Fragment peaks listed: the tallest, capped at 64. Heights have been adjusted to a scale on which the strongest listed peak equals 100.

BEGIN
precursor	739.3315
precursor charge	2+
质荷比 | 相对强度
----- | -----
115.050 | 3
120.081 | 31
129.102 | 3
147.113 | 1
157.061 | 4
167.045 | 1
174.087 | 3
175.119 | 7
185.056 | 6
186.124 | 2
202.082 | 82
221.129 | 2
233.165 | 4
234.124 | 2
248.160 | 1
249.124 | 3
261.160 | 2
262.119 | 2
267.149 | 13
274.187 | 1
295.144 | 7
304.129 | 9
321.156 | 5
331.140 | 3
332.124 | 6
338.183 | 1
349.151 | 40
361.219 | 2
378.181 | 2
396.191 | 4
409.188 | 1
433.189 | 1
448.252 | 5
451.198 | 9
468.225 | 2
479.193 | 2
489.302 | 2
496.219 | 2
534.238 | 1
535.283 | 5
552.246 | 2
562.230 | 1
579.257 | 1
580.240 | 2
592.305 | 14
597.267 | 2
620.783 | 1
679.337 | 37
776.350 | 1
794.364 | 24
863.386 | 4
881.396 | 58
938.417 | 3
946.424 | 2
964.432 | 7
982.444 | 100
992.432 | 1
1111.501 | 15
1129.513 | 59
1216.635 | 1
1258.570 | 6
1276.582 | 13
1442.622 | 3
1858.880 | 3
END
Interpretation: SNFFTSDSGSSSVR
Est. probability: 99%
Modified residues: none | Molecular formula: C61H92N18O25 | Error: +0.2 ppm | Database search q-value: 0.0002 | Measured neutral mass: 1476.648 Da
Ion assignments:
120.081  imm(F)
174.087  a2
175.119  y1
185.056  b2-NH3
202.082  b2
221.129  internal-FT-CO
234.124  internal-NF-CO
249.124  internal-FT
262.119  internal-NF
267.149  internal-FF-CO
274.187  y2
295.144  internal-FF
321.156  a3
331.140  b3-H2O
332.124  b3-NH3
349.151  b3
361.219  y3
378.181  internal-FFT-H2O
396.191  internal-FFT
409.188  internal-NFF
448.252  y4
468.225  a4
479.193  b4-NH3
496.219  b4
535.283  y5
579.257  b5-H2O
580.240  b5-NH3
592.305  y6
597.267  b5
679.337  y7
776.350  y8-H2O
794.364  y8
863.386  y9-H2O
881.396  y9
964.432  y10-H2O
982.444  y10
1111.501  y11-H2O
1129.513  y11
1258.570  y12-H2O
1276.582  y12

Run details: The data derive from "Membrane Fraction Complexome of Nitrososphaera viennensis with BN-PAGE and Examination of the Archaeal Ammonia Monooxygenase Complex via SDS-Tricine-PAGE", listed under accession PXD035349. Species sampled: Nitrososphaera viennensis EN76. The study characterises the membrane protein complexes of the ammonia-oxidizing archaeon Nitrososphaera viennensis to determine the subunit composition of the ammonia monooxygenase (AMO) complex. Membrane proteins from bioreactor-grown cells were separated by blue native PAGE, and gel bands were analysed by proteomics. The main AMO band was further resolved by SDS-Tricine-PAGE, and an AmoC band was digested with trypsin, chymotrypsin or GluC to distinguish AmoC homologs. Sample conditions: strain: EN76; material: membrane fraction; medium: freshwater medium with ammonium chloride and pyruvate; setting: continuous bioreactor culture; extract: n-dodecyl-beta-D-maltoside solubilised membrane proteins, gel bands. The protease used was trypsin. Instrument used: Q Exactive HF. Charge deconvolution was applied to those fragments whose charge was readable.